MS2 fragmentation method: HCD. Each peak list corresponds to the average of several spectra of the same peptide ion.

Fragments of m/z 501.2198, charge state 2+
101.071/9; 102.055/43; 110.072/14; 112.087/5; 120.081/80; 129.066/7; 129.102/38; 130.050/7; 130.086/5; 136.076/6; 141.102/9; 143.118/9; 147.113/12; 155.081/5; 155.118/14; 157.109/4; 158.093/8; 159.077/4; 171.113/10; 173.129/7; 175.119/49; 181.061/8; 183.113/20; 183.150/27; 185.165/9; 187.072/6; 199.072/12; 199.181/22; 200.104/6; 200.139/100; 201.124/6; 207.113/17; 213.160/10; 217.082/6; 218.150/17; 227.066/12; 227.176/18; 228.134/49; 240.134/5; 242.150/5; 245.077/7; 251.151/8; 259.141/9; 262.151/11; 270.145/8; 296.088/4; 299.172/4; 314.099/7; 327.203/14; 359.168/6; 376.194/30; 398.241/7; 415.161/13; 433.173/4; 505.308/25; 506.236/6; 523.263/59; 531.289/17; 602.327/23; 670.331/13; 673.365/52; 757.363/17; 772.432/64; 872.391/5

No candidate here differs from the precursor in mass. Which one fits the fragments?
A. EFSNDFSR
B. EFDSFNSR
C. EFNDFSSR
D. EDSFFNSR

Candidate D, EDSFFNSR. Totals of matched b and y ions: 3 for A, 5 for B, 3 for C and 8 for D.

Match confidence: high
Peak identities: {"175.119": "y1", "262.151": "y2", "376.194": "y3", "523.263": "y4", "670.331": "y5", "757.363": "y6", "872.391": "y7", "245.077": "b2", "157.109": "y1-H2O", "158.093": "y1-NH3", "359.168": "y3-NH3", "506.236": "y4-NH3", "227.066": "b2-H2O", "314.099": "b3-H2O", "102.055": "a1", "217.082": "a2", "112.087": "imm R-NH3", "120.081": "imm F"}